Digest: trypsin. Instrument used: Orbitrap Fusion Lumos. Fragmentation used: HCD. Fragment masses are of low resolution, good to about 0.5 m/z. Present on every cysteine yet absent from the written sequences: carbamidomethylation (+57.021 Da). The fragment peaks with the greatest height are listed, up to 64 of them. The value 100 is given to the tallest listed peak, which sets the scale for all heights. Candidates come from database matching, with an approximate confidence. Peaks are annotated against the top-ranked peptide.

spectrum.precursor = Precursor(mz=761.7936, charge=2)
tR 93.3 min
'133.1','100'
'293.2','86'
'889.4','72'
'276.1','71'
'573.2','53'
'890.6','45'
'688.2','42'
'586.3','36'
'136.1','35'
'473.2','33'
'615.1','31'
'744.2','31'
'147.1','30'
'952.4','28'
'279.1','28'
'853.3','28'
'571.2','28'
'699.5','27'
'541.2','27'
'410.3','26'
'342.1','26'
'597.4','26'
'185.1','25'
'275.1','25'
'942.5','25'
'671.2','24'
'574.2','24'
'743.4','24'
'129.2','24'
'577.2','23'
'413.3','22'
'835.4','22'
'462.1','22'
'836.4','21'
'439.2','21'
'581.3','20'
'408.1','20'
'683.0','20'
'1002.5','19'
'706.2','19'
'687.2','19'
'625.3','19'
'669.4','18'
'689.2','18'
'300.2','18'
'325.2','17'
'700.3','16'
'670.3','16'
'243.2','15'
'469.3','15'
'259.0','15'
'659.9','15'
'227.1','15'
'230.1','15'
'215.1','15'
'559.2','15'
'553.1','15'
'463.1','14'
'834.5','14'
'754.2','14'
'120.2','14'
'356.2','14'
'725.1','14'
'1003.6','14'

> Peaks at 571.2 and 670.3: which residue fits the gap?
That is a gap of 99.1, so it matches valine (V) (residue mass 99.1).

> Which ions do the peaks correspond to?
imm. F: 120.2
y1: 133.1
imm. Y: 136.1
b2: 227.1
y2-H2O: 275.1
y2-NH3: 276.1
y2: 293.2
y3: 408.1
b4-H2O: 410.3
y4: 571.2
b5-H2O: 573.2
y5: 670.3
b6: 706.2
b7-H2O: 835.4
b7: 853.3
b8: 952.4

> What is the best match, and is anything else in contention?
EPSNYDFVYDCN (prob. 0.99)

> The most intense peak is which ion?
m/z 133.1 is due to y1, that is, the last residue (N), charge 1+.

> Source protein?
Engulfment and cell motility protein 1 (Elmo1, Q8BPU7), residues 716 to 727.

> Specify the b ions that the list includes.
b2, b6, b7 and b8.

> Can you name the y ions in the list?
y1, y2, y3, y4 and y5.